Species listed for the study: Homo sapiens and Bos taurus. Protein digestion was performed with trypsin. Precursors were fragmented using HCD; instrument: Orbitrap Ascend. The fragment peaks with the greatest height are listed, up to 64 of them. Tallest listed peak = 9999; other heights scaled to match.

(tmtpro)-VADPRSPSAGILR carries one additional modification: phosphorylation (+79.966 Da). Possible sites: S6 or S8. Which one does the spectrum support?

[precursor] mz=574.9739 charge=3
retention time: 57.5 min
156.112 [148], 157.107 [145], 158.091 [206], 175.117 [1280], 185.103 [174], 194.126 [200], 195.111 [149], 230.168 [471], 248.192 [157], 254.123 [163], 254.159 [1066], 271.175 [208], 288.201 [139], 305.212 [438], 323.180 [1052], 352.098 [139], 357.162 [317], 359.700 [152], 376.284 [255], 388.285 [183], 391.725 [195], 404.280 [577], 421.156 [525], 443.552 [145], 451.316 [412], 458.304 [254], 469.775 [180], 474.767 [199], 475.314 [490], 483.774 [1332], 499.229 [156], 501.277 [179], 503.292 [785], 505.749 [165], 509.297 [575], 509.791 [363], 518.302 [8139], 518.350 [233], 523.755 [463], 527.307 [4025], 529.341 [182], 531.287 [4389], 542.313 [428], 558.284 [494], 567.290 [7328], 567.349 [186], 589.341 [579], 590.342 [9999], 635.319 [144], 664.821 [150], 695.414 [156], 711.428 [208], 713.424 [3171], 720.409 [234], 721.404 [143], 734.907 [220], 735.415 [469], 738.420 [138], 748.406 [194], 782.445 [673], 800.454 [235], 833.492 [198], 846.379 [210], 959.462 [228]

On the basis of b6(2+) at 505.749 and y7 at 713.424, the site that fits is S6, not S8. It sits on S6: (tmtpro)-VADPRS(ph)PSAGILR.

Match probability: 99%
Fragment ions: y1-H2O = 157.107 | y1-NH3 = 158.091 | y1 = 175.117 | int PR = 254.159 | y2-NH3 = 271.175 | y2 = 288.201 | tag ion = 305.212 | a1 = 376.284 | y8-H3PO4(2+) = 391.725 | b1 = 404.280 | int PRS(ph) = 421.156 | y4 = 458.304 | y9-H3PO4(2+) = 469.775 | b2 = 475.314 | b6(2+) = 505.749 | y10-H3PO4(2+) = 518.302 | y5 = 529.341 | parent-H3PO4(3+) = 542.313 | y10-H2O(2+) = 558.284 | y10(2+) = 567.290 | b3 = 590.342 | y7-H2O = 695.414 | y7 = 713.424 | y8-H3PO4 = 782.445